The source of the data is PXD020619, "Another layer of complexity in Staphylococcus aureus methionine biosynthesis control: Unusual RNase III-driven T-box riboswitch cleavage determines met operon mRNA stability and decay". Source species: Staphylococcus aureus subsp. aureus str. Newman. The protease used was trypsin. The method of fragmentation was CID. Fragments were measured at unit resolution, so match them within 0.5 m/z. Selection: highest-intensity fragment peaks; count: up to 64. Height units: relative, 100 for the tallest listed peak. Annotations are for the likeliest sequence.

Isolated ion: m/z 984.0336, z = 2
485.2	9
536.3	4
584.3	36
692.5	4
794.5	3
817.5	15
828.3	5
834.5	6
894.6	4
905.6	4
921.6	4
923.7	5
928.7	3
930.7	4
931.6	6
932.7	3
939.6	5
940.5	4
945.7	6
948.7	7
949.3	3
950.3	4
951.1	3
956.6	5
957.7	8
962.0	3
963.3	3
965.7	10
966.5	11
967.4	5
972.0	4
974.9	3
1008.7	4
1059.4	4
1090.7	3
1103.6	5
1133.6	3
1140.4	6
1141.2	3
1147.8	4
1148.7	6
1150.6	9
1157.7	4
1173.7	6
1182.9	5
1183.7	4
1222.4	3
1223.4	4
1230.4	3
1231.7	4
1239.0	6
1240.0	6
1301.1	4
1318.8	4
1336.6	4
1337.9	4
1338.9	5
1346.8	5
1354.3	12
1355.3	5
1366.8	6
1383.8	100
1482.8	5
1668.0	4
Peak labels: 536.3 is y4, 817.5 is y7 +PAL, 945.7 is y8 +Q, 1173.7 is y10 +NN, 1383.8 is y12 +PL, 692.5 is y12^2+, 1482.8 is y13 +V, 1668.0 is y15 +AN, 834.5 is y15^2+, 485.2 is b4, 584.3 is b5 +V, 794.5 is b7 +PL, 1150.6 is b10 +NNQ, 1318.8 is b12 +PA, 1366.8 is y12-NH3, 1133.6 is b10-NH3
Top candidate: (cam)-IEANVPLNNQPALELFK
Estimated confidence: 70%
Runners-up: another sequence or form (30%)